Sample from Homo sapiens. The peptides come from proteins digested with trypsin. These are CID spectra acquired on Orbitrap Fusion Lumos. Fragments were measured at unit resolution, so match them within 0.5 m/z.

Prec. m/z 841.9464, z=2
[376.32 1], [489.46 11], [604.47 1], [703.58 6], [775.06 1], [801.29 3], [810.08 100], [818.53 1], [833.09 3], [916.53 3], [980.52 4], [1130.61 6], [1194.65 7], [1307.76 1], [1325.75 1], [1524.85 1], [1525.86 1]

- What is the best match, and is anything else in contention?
  (+229.16)-QC(+57.02)SM(+15.99)LDVDLK(+229.16)
Estimated probability: 99%
Next best: none

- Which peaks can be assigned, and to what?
  376.32: y1 +K(+229.16), 489.46: y2 +L, 604.47: y3 +D, 703.58: y4 +V, 818.53: y5 +D, 1325.75: y9, 980.52: b6, 1194.65: b8 +VD, 833.09: precursor-H2O++

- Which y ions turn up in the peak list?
  y1, y2, y3, y4, y5 and y9.

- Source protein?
  Rho-associated protein kinase 1 (ROCK1, Q13464), residues 740 to 749.

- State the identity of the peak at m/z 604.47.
  That's y3 at m/z 604.47, in other words the last 3 residues (DLK), charge 1+.

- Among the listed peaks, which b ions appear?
  b6 and b8.